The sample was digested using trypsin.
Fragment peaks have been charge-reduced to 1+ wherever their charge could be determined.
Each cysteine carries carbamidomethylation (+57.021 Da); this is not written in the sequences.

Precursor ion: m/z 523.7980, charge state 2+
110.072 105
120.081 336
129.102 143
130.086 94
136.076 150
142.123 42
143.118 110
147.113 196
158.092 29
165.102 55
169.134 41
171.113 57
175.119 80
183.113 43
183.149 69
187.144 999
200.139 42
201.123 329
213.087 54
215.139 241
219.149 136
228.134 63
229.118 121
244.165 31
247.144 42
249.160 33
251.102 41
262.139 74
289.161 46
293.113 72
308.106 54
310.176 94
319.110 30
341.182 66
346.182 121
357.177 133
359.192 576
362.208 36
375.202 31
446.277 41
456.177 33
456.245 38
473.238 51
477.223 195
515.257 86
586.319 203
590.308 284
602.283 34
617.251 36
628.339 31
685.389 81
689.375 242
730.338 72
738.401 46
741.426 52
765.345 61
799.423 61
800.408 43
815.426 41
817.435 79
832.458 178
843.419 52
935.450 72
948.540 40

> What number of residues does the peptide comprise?
10 residues.

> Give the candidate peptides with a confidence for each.
1. TIFVGGLPDK: 0.99

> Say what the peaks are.
187.14 = a2+; 359.19 = y3+; 120.08 = Imm-F; 215.14 = b2+; 586.32 = y6+; 147.11 = y1+; 832.46 = y8+; 129.10 = y1-H2O+; 219.15 = internal FV-CO; 143.12 = internal GL-CO; 130.09 = y1-NH3+; 685.39 = y7+; 262.14 = y2+; 341.18 = y3-H2O+; 228.13 = internal GGL; 171.11 = internal GL; 213.09 = internal PD; 247.14 = internal FV; 815.43 = y8-NH3+; 362.21 = b3+

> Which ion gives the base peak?
It is a2+ at m/z 187.144: the first 2 residues (TI), charge 1+, minus CO.

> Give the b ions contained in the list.
b2 and b3.

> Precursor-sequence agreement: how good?
m/z (calc) = 523.7977; error = +0.6 ppm.

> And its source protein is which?
SFRICE_026752 (SFRICE_026752, A0A2H1WUJ1, Spodoptera frugiperda), residues 180 to 189 (other genes whose proteins hold it: 2).